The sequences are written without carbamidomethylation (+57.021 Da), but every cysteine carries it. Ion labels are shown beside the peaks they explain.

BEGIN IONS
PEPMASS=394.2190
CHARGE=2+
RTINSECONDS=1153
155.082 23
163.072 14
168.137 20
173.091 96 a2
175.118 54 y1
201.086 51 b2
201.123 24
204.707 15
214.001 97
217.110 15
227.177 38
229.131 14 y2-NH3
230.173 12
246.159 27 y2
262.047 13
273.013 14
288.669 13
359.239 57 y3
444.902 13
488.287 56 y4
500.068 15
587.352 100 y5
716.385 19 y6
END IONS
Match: AEVELAR
ID confidence: 99%
Runners-up: none close
Mods: none; Chemical formula: C33H58N10O12; Theoretical neutral mass: 786.4236 Da; Matched intensity: 59%; Bond coverage: 6 of 6

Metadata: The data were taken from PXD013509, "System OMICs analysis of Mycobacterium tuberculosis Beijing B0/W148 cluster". The origin of the sample is Mycobacterium tuberculosis. The protease used was trypsin. The mass spectrometer was Q Exactive.